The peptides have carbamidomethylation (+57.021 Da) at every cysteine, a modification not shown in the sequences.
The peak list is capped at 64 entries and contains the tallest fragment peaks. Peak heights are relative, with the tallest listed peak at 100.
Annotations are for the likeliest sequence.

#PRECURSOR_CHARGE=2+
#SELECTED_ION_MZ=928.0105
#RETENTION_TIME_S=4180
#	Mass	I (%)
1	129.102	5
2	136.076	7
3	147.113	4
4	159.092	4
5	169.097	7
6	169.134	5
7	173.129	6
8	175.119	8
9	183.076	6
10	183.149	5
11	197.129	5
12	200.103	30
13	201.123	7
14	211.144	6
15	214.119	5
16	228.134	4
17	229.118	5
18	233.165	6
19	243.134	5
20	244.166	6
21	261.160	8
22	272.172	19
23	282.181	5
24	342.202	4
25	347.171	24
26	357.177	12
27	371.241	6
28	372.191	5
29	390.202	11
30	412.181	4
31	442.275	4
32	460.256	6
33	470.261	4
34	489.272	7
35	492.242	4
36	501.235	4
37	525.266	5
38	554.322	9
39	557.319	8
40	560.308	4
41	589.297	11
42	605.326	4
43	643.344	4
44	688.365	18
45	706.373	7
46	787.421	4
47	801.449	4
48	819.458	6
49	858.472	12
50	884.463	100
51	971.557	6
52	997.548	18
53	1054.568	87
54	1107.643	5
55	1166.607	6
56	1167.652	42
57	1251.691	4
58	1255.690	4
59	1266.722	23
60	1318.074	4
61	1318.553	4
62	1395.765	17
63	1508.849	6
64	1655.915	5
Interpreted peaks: y1 +R (175.119) | y2 +P (272.172) | y3 +V (371.241) | y4 +W (557.319) | y7 +PTE (884.463) | y8 +I (997.548) | y9 +G (1054.568) | y10 +L (1167.652) | y11 +V (1266.722) | y12 +E (1395.765) | y13 +L (1508.849) | y14 +F (1655.915) | b2 +AQ (200.103) | b3 +F (347.171) | b4 +L (460.256) | b5 +E (589.297) | b6 +V (688.365) | b7 +L (801.449) | b8 +G (858.472) | b9 +I (971.557) | y14-18^2+ (819.458) | b2-17 (183.076) | VP-28 internal (169.134) | IP-28 internal (183.149) | VP internal (197.129) | EV-28 internal (201.123) | IP internal (211.144) | EV internal (229.118) | FL-28 internal (233.165) | LE internal (243.134) | FL internal (261.160) | LEV internal (342.202) | FLE-18 internal (372.191) | FLE internal (390.202) | FLEV internal (489.272) | imm. W (159.092)
Plausible peptides:
#1 AQFLEVLGIPTEWVPR (99%)
Modifications: none | Chemical formula: C88H135N21O23 | Share of listed intensity explained: 79% | Cleavages seen: 12 of 15 | Residues whose order the peaks leave open: A1-Q2, P10-E12

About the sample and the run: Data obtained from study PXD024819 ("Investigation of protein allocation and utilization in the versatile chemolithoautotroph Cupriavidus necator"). Sampled organism(s): Cupriavidus necator H16. Experimental condition: strain: H16 (DSM 428); genome: GCA_000009285.2; material: whole cells; setting: chemostat steady state; medium: minimal medium, ammonium limitation (fructose carbon source); dilution rate: 0.20 per hour. Enzymatic digestion was performed using trypsin. The peptide ions were fragmented by HCD; the mass spectrometer was Q Exactive HF.